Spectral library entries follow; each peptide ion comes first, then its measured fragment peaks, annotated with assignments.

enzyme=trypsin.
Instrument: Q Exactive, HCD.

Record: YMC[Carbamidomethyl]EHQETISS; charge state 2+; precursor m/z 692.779
120.081 5
129.065 3
129.102 43
130.086 10
133.043 9 imm. C(cam)
136.076 100 imm. Y
147.113 18
155.093 3
157.061 8
157.109 7
157.134 7
158.093 22
173.129 5
174.091 6
175.072 32 y2-H2O
175.119 93
183.112 3
185.129 41
186.087 8
187.145 13
193.082 50 y2
197.129 3
201.124 13
204.135 2
207.113 6
218.150 5
219.113 68
226.119 3
229.130 33
229.155 7
235.108 17
235.143 11
239.175 10
244.167 5
246.157 9
247.108 3
248.162 5
249.098 7
258.147 2
263.141 11
266.125 15
267.116 49 a2
270.145 3
284.197 54
286.150 3
290.081 6
292.079 5
295.111 9 b2
299.171 6
310.213 3
334.177 12
341.146 7 int QET-H2O
348.194 6
355.235 3
359.156 3 int QET
377.159 5 int EHQ-H2O
392.193 66
395.168 10 int EHQ
395.226 5
405.213 8
409.219 10
414.210 5
419.222 4
419.275 9
427.139 17 int C[Carbamidomethyl]EH
444.169 6
447.259 10
455.141 6 b3
478.204 13
489.675 3 b7(2+)
491.260 14
496.216 6 int HQET
508.291 3
518.301 5
555.200 12 int C[Carbamidomethyl]EHQ
558.184 5 int MC[Carbamidomethyl]EH
575.213 3
584.184 3 b4
628.349 7
658.342 2
674.396 6
675.280 3
675.391 17
684.242 14
686.239 8
721.244 18 b5
738.270 10
750.257 2
767.278 21
785.293 12
815.284 8
849.299 19 b6
898.319 12
916.334 6
950.347 6 a7
978.349 17 b7
1035.384 5
1061.384 31 b8-H2O
1063.427 3
1079.396 12 b8
Chance of being right: 0.99

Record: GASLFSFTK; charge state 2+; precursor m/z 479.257
120.072 3
120.081 100 imm. F
126.067 3
126.091 4
127.050 4
128.107 8
129.066 24 b2
129.102 58 y1-H2O
130.065 29
130.086 26 y1-NH3
130.095 3
132.081 4
136.076 16
143.082 5
143.118 4
144.077 11
147.113 43 y1
155.118 14
157.097 4
158.093 3
159.092 80
169.135 9
170.061 5
171.077 12
172.072 11
172.115 3
173.129 64
175.119 42
183.113 5
183.149 4
185.165 83
187.088 3
187.144 20
191.119 4
197.129 5
198.088 19 b3-H2O
199.180 3
201.123 24
207.113 15
212.140 3
213.160 43
215.139 13
216.098 16 b3
217.138 20
221.130 4
226.155 17
228.135 4
230.151 12 y2-H2O
233.165 10
235.109 19
240.135 5
244.166 74
244.191 3
245.132 23
248.161 42 y2
249.124 5
254.093 3
258.145 9
261.160 4
271.177 17
283.177 12
288.204 9
299.114 3
303.170 3
313.130 4
313.189 4
314.208 3
330.181 5 int SLF-H2O
331.199 9
336.157 3 int SFT
341.126 4
344.201 5
348.193 4 int SLF
358.152 5
358.216 4
364.166 9
370.209 12
387.272 24
388.220 12
395.230 23 y3
417.214 4
464.251 3 y4-H2O
482.259 27 y4
500.355 22
501.304 23
519.293 3
557.383 3
601.404 83
601.494 4
611.316 5 y5-H2O
614.389 19
629.331 40 y5
727.416 5
742.406 4
745.431 28
787.485 14
829.456 5
844.501 4
854.488 11
858.509 4
Chance of being right: 0.99

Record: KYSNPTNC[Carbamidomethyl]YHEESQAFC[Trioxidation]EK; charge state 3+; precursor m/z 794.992
120.081 19 imm. F
129.102 90 y1-H2O
130.086 62 y1-NH3
136.076 22 imm. Y
147.113 100 y1
157.134 2
171.113 5
175.119 9
181.097 2 b3-H2O(2+)
203.084 2
210.025 19
216.098 11 int TN
222.124 3
226.119 3
232.141 5
235.107 3
240.135 13
247.144 6
258.145 63 y2-H2O
258.172 3
260.106 5
261.156 6
262.103 2
267.109 2 int HE
274.155 5 b2-H2O
275.139 4 b2-NH3
276.155 45 y2
278.152 2
285.156 4
287.135 2 b5-NH3(2+)
292.166 10 b2
307.143 6
310.175 2
320.160 5
331.143 3
332.123 12
333.177 18
350.135 7
363.166 2
373.190 5
379.197 5 b3
407.199 4
409.138 7 y3-H2O
410.086 6
422.173 2
422.226 2
427.149 32 y3
430.208 5
431.190 2
446.260 9
448.217 5
450.237 6
458.202 5
475.286 7
476.216 8 b4-NH3
493.245 4 b4
499.232 5
500.221 3
517.240 7
518.233 3
535.250 6
536.217 3
545.227 2
574.216 3 y4
593.324 3
619.274 3
622.361 3
633.272 5 b10(2+)
680.362 5
682.287 3
697.795 9 b11(2+)
698.288 8
759.361 2
762.311 9 b12(2+)
773.304 4 y6
776.383 6
777.379 12
796.830 3 b13-H2O(2+)
805.834 5 b13(2+)
806.333 8 b13(2+)+i
814.346 4
829.341 2
852.338 3
855.865 2
861.352 3 b14-NH3(2+)
869.861 6 b14(2+)
870.352 8
891.372 3
896.866 7 b15-NH3(2+)
902.341 5
905.379 8 b15(2+)
965.410 5 b8
1031.385 6
1054.525 9
1128.464 3 b9
1135.446 2
1183.557 3
1232.459 2
1265.531 2 b10
1317.513 3
Chance of being right: 0.90